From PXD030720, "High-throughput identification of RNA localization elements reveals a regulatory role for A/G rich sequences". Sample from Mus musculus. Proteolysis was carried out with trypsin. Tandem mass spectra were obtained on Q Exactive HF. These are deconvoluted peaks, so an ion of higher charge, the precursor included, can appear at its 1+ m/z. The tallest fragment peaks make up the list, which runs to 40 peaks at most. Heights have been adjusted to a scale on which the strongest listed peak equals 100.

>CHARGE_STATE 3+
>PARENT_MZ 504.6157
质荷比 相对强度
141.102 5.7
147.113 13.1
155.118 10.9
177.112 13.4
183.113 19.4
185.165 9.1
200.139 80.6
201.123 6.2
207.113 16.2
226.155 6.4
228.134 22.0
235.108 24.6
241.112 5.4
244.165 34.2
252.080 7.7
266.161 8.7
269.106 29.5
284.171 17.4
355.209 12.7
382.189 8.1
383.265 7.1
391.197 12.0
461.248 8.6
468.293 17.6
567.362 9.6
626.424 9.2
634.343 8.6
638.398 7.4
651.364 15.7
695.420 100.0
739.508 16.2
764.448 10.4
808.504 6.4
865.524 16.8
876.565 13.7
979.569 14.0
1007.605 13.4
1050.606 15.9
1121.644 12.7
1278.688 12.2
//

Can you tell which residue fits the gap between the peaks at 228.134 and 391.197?
Observed 163.063, residue mass 163.063, matched to tyrosine (Y).

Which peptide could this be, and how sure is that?
1. NLYAANGIGAVLAHK: 0.99

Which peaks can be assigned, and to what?
  695.420 y(7)
  200.139 a(2)
  235.108 int. YA
  228.134 b(2)
  468.293 y(4)
  284.171 y(2)
  865.524 y(9)
  207.113 int. YA-CO
  1050.606 y(11)
  979.569 y(10)
  147.113 y(1)
  1121.644 y(12)
  355.209 y(3)
  391.197 b(3)
  567.362 y(5)
  266.161 y(2)-H2O
  634.343 y(13)-NH3(2+)
  638.398 y(6)
  808.504 y(8)

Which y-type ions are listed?
y1, y2, y3, y4, y5, y6, y7, y8, y9, y10, y11 and y12.

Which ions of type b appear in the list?
b2 and b3.